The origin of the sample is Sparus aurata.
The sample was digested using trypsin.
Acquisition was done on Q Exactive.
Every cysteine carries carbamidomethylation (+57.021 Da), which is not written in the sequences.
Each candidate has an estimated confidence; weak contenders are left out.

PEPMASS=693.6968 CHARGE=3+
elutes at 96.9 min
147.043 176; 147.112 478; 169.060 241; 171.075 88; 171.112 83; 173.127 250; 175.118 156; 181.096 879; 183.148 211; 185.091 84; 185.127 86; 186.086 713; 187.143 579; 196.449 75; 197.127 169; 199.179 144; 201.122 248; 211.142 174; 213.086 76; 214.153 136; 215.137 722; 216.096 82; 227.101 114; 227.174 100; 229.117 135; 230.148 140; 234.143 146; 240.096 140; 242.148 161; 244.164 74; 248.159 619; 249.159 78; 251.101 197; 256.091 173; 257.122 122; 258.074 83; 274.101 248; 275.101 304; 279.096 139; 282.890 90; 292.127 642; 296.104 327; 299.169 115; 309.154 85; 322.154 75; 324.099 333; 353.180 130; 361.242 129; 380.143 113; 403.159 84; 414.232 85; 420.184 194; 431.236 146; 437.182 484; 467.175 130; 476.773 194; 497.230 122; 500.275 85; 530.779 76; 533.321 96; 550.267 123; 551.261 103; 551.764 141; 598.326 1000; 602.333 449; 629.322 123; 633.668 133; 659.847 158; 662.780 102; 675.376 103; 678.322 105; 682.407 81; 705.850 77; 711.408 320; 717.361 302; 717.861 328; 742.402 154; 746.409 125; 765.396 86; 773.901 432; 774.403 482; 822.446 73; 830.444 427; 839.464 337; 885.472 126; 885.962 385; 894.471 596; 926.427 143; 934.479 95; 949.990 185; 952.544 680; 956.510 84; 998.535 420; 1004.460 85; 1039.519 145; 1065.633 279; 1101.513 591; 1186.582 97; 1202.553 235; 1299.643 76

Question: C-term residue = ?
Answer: Lysine [K].

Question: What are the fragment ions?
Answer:
147.112	y1
248.159	y2
361.242	y3
533.321	y5
934.479	y9
602.333	y11++
659.847	y12++
717.361	y13++
773.901	y14++
830.444	y15++
894.471	y16++
292.127	b2
420.184	b3
230.148	y2-H2O
885.472	y16-H2O++
885.962	y16-NH3++
949.990	y17-NH3++
275.101	b2-NH3
403.159	b3-NH3
629.322	b5-NH3
717.861	y13++ M+1
774.403	y14++ M+1

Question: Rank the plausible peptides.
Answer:
#1 YQQLLDDLRGQSETAITK (very high, 99%)